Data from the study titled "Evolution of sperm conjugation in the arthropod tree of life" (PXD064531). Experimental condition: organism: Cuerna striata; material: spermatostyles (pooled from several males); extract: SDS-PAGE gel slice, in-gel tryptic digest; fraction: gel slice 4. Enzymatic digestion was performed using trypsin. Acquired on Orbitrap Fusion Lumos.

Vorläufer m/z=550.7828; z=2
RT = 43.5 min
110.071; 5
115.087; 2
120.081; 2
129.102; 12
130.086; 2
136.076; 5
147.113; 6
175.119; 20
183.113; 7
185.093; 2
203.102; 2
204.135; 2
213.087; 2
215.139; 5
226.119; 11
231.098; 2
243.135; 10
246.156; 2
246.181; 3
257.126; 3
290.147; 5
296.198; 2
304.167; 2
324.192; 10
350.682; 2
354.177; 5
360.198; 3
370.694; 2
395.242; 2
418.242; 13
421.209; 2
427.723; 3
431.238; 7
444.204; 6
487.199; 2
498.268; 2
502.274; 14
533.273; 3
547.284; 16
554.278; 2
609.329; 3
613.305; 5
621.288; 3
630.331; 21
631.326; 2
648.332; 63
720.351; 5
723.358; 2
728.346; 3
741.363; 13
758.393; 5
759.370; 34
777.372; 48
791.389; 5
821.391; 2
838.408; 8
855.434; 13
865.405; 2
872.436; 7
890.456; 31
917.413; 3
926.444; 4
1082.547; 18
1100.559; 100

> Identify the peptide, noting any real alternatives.
1. (-17.03)-QVLETEKDR (secure, 99%)

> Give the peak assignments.
p (1100.56), y5 (648.33), y6 (777.37), y6-H2O (759.37), y7 (890.46), y1 (175.12), y4 (547.28), y3 (418.24), int(LE) (243.14), b3 (324.19), a2 (183.11), y2 (290.15), int(LE-CO) (215.14), b8 (926.44), a3 (296.20), b5 (554.28), int(ET) (231.10), int(ET-CO) (203.10), int(ET-H2O) (213.09)

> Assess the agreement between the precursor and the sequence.
Theory gives m/z 550.7828; the error is then +0.1 ppm.

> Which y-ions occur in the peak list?
y1, y2, y3, y4, y5, y6 and y7.

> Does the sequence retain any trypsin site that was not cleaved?
1, on the C-terminal side of K7.